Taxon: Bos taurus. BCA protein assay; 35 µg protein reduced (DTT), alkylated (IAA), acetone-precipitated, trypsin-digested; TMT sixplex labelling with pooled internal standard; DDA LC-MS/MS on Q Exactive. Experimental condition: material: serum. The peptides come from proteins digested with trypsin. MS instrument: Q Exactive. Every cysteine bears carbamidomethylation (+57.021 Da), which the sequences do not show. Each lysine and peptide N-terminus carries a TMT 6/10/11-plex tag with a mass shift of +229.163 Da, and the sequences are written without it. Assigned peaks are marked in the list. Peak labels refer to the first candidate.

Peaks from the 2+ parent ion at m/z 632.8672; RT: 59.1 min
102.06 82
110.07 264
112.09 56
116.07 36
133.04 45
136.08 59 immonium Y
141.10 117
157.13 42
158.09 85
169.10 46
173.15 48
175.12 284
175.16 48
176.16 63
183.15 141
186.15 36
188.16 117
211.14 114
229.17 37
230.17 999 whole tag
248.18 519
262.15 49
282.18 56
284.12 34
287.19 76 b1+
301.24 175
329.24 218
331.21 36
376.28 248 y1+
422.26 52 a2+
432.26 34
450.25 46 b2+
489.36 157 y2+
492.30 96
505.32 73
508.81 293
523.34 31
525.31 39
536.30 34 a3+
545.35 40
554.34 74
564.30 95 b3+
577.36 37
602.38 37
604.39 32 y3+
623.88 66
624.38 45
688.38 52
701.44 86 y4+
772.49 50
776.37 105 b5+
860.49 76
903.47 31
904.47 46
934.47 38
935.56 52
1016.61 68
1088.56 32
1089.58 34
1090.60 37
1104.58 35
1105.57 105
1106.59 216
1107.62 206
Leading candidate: GYNPDLK
Match probability: 85%
PTMs: only the fixed ones
Error: -2.4 ppm
Explained intensity: 30%
Backbone bonds with an ion: 6 of 6
Organism: Bos taurus
Specificity: one end was not made by the enzyme